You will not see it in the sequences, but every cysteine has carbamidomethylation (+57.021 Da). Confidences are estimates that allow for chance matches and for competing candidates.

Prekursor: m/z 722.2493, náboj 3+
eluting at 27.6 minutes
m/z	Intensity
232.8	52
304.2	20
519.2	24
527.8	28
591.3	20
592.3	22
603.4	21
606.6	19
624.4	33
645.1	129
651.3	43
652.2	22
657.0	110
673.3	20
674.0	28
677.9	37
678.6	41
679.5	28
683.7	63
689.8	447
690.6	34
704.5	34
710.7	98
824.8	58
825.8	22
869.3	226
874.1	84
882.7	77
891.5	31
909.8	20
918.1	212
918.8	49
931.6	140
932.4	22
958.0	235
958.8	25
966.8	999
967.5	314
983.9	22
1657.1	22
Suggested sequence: TMADNS(ph)S(ph)DEYEEDNKEK
ID confidence: 85%
Mass error: +1.5 ppm | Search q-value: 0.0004 | Protein match: Intraflagellar transport protein 46 homolog (Ift46, A0A5F8MPR6) | Protein positions: 51-67 | Taxon: Mus musculus
Explained peaks: y7 = 891.5 | y8^2+ = 527.8 | y9^2+ = 592.3 | y13^2+ = 874.1 | y14^2+ = 931.6 | y15^2+ = 966.8 | y15^3+ = 645.1 | b3 = 304.2 | y14-H3PO4^2+ = 882.7 | y15-H3PO4^2+ = 918.1 | y15-H2O^2+ = 958.0 | p-H3PO4^3+ = 689.8

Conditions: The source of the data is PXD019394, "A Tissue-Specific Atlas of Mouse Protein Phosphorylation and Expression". Organism: Mus musculus. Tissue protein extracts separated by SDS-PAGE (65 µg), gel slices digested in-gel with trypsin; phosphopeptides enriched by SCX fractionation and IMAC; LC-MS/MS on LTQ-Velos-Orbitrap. The sample: run type: fraction series; material: testis; extract: phosphopeptides, SCX-IMAC enrichment; fraction: 6. The peptides come from proteins digested with trypsin. Fragmentation: CID. Fragments were measured at unit resolution, so match them within 0.5 m/z.